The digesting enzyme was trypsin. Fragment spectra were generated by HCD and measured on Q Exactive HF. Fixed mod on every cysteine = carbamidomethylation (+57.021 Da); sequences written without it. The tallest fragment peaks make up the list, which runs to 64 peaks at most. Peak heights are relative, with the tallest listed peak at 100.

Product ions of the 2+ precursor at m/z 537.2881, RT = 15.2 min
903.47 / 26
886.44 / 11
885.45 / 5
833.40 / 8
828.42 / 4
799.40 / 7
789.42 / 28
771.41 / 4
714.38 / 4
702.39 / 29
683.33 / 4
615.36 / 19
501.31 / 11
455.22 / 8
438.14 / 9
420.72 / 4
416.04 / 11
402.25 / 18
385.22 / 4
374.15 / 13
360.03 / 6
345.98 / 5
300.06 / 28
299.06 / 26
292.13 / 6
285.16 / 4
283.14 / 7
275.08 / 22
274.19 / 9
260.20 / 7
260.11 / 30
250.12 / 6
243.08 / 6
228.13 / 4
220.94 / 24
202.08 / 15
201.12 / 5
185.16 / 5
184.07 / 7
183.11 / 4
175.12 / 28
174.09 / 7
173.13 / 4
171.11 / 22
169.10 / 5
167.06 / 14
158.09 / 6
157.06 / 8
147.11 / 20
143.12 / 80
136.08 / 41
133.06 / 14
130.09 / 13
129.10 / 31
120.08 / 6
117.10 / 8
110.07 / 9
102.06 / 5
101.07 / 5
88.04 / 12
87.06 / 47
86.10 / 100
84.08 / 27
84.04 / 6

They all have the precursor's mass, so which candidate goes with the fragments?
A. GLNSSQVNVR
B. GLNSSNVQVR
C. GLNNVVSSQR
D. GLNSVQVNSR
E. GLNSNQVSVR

Candidate B.

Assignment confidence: almost certain
Annotation: [(175.12, "y1"), (274.19, "y2"), (402.25, "y3"), (501.31, "y4"), (615.36, "y5"), (702.39, "y6"), (789.42, "y7"), (903.47, "y8"), (171.11, "b2"), (285.16, "b3"), (158.09, "y1-17"), (385.22, "y3-17"), (771.41, "y7-18"), (885.45, "y8-18"), (886.44, "y8-17"), (143.12, "a2"), (174.09, "internal NS-28"), (184.07, "internal NS-18"), (202.08, "internal NS"), (228.13, "internal LN"), (84.04, "Q-17 immonium"), (86.10, "L/I immonium"), (87.06, "N immonium"), (101.07, "Q immonium")]